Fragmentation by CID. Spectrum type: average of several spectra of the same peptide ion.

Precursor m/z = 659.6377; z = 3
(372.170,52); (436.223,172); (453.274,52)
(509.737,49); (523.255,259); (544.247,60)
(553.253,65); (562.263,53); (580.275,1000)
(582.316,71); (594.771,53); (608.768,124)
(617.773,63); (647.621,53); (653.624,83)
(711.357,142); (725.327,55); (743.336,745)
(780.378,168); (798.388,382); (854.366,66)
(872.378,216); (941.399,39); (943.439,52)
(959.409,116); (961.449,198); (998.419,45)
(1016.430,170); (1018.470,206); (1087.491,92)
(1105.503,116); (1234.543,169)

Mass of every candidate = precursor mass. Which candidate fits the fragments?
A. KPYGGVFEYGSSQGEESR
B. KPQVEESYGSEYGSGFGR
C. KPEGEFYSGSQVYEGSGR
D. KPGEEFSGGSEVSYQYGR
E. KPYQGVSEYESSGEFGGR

B fits best.

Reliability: confident, 99%
Peaks accounted for: 436.223 is y4, 523.255 is y5, 580.275 is y6, 743.336 is y7, 372.170 is y7++, 872.378 is y8, 959.409 is y9, 1016.430 is y10, 453.274 is b4, 582.316 is b5, 711.357 is b6, 798.388 is b7, 961.449 is b8, 1018.470 is b9, 509.737 is b9++, 1105.503 is b10, 553.253 is b10++, 1234.543 is b11, 617.773 is b11++, 562.263 is y6-H2O, 725.327 is y7-H2O, 854.366 is y8-H2O, 941.399 is y9-H2O, 998.419 is y10-H2O, 780.378 is b7-H2O, 943.439 is b8-H2O, 1087.491 is b10-H2O, 544.247 is b10-H2O++, 608.768 is b11-H2O++, 653.624 is parent-H2O+++